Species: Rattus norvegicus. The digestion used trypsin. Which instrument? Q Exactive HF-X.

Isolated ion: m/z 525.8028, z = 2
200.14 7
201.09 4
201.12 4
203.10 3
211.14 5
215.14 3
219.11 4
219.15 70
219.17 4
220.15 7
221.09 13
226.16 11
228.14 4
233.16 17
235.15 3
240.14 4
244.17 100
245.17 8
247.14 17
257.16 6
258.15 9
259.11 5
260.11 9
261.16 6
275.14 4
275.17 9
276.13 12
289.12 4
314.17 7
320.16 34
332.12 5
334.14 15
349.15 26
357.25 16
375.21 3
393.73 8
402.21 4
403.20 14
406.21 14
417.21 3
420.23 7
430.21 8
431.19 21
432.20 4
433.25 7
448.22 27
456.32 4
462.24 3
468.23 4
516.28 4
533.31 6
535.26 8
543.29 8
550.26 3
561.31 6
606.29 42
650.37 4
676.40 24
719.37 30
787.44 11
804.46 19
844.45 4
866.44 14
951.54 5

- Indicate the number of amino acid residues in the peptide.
  Residue count: 9.

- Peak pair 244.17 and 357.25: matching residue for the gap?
  Spacing 113.08 -> leucine or isoleucine (L/I), residue mass 113.08.

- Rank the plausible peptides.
  1. VFQGYVIPK	very strong

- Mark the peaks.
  [(219.15, "a2"), (220.15, "y4-17^2+"), (244.17, "y2"), (247.14, "b2"), (320.16, "internal-GYV"), (349.15, "internal-QGY"), (357.25, "y3"), (375.21, "b3"), (448.22, "internal-QGYV"), (456.32, "y4"), (676.40, "y6"), (787.44, "y7-17"), (804.46, "y7"), (951.54, "y8")]

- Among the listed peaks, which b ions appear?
  b2 and b3.

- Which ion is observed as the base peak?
  That's y2 at m/z 244.17, in other words the last 2 residues (PK), charge 1+.

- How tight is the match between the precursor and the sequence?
  With a calculated m/z of 525.8028, the error comes to +0.1 ppm.

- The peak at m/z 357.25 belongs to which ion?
  The ion y3 accounts for m/z 357.25: the last 3 residues (IPK), charge 1+.